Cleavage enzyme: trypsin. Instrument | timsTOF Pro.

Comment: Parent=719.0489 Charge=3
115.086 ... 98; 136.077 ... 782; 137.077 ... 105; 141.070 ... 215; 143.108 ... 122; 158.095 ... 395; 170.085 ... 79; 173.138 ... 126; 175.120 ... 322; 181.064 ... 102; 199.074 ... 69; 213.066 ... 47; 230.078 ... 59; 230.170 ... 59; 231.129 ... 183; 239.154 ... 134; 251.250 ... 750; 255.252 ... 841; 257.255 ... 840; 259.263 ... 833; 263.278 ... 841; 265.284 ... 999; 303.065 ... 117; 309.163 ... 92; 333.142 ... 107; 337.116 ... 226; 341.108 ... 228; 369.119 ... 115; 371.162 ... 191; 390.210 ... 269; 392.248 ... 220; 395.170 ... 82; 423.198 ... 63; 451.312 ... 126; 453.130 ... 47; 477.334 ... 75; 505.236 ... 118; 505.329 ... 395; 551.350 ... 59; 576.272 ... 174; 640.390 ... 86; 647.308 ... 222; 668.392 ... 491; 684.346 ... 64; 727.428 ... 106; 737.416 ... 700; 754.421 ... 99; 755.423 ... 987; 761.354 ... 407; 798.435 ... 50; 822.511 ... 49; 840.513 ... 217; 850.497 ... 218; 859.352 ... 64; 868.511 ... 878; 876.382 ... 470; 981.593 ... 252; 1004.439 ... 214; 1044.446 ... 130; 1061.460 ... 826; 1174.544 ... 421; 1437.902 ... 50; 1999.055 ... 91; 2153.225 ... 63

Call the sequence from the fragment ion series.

For precursor m/z 719.0489 and charge 3+: neutral mass 2154.125 Da.

Series: y; read from: C-terminus; start: water plus a proton (19.018):
y1 175.120: +156.102 = R
y3 390.210: +215.090 = tentatively N + T, or Q + S, order unknown
y4 505.236: +115.026 = D
y5 576.272: +71.036 = A
y6 647.308: +71.036 = A
y7 761.354: +114.046 = N
y8 876.382: +115.028 = D
y9 1004.439: +128.057 = Q
y10 1061.460: +57.021 = G
y11 1174.544: +113.084 = L/I
Gap from the last y ion to MH+: 980.59 = an unassigned stretch

b ions, from the N-terminus, starting at a proton (1.007):
b1 392.248: +391.241 = S with the terminal +304.21
b2 505.329: +113.081 = L/I
b3 668.392: +163.063 = Y
b4 755.423: +87.031 = S
b5 868.511: +113.088 = L/I
b6 981.593: +113.082 = L/I

These singly charged ions give only part of the sequence: [TMTpro]-SLYSLLLGQDNAAD<gap 215.090>R. I and L are not distinguished.

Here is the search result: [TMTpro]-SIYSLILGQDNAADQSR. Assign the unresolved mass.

215.090: QS, 215.091 by calculation
Peptide mass: 2154.124 Da (calculated).

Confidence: 0.99
Fragment assignments: 136.077 Y immonium, 158.095 y1-NH3, 175.120 y1, 230.078 internal DN, 390.210 y3, 392.248 b1, 477.334 a2, 505.236 y4, 505.329 b2, 576.272 y5, 640.390 a3, 647.308 y6, 668.392 b3, 727.428 a4, 737.416 b4-H2O, 755.423 b4, 761.354 y7, 840.513 a5, 850.497 b5-H2O, 859.352 y8-NH3, 868.511 b5, 876.382 y8, 981.593 b6, 1004.439 y9, 1044.446 y10-NH3, 1061.460 y10, 1174.544 y11